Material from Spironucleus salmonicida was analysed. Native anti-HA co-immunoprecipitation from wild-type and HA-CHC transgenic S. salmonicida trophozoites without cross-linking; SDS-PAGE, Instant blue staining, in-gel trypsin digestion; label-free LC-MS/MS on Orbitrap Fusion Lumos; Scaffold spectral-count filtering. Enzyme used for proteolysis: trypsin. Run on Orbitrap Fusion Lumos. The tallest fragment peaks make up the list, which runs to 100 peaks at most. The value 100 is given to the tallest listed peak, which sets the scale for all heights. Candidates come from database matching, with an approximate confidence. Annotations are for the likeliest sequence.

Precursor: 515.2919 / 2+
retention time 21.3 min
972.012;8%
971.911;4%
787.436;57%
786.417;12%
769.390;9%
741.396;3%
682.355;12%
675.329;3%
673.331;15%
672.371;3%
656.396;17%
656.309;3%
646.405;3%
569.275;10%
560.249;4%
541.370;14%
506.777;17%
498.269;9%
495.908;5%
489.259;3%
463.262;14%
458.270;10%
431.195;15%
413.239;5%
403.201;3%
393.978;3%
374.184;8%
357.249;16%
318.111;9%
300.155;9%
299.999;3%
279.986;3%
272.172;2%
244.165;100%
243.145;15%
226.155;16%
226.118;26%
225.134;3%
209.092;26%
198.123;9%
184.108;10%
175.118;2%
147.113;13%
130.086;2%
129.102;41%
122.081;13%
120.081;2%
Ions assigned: 147.113 = y1, 244.165 = y2, 357.249 = y3, 541.370 = y5, 656.396 = y6, 787.436 = y7, 458.270 = y8++, 243.145 = b2, 374.184 = b3, 560.249 = b5, 673.331 = b6, 786.417 = b7, 129.102 = y1-H2O, 130.086 = y1-NH3, 226.155 = y2-H2O, 225.134 = b2-H2O, 226.118 = b2-NH3, 656.309 = b6-NH3, 769.390 = b7-NH3, 506.777 = precursor-NH3++, 300.155 = int. DAI, 318.111 = int. MDA, 413.239 = int. DAIL, 431.195 = int. MDAI
ID: NKMDAILPK
Assignment confidence: very high, 99%
Chemical formula: C45H80N12O13S | Matched intensity: 74% | Bonds covered: 8 of 8